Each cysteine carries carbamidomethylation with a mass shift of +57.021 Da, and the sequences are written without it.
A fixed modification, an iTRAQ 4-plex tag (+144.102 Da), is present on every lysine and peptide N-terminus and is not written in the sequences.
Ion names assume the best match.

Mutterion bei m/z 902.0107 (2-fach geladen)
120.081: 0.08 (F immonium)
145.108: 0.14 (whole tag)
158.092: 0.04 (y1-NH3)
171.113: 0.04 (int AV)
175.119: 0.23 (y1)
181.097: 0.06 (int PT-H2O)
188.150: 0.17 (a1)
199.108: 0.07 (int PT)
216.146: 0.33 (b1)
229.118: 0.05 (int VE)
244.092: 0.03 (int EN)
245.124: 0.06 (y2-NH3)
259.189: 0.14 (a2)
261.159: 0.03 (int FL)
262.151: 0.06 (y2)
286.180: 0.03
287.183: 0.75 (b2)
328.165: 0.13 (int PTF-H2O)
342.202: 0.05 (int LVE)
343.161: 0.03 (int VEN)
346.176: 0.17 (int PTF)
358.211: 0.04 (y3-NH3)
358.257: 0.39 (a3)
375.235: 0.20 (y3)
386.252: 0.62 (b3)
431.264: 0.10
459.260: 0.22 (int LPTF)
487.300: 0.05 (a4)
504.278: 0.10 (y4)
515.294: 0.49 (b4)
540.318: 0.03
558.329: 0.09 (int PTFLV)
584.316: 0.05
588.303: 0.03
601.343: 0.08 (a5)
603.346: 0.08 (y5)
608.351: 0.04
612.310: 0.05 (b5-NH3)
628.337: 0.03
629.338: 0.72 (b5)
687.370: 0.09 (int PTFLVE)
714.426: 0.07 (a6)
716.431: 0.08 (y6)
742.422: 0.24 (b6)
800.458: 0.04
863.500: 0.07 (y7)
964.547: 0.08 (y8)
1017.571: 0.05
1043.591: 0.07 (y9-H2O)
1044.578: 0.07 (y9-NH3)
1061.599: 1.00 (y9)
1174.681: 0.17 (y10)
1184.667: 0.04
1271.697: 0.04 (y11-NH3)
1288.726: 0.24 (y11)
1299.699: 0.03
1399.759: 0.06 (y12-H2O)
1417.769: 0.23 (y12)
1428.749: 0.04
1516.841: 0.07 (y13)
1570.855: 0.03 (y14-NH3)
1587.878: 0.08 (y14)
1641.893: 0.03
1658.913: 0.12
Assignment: AAVENLPTFLVELSR (almost certain, 99%)
Modifications: only the fixed ones
Calculated monoisotopic mass: 1802.0060 Da
Error: +0.5 ppm
Bond coverage: 14 of 14
Protein match: Importin subunit beta-1 (Kpnb1, P70168)
Organism: Mus musculus
Precursor neutral mass: 1802.007 Da
Order taken from the database: none

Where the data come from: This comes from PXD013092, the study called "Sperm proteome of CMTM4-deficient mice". The sample was prepared from Mus musculus. Enzymatic digestion was performed using trypsin. Instrument: Q Exactive.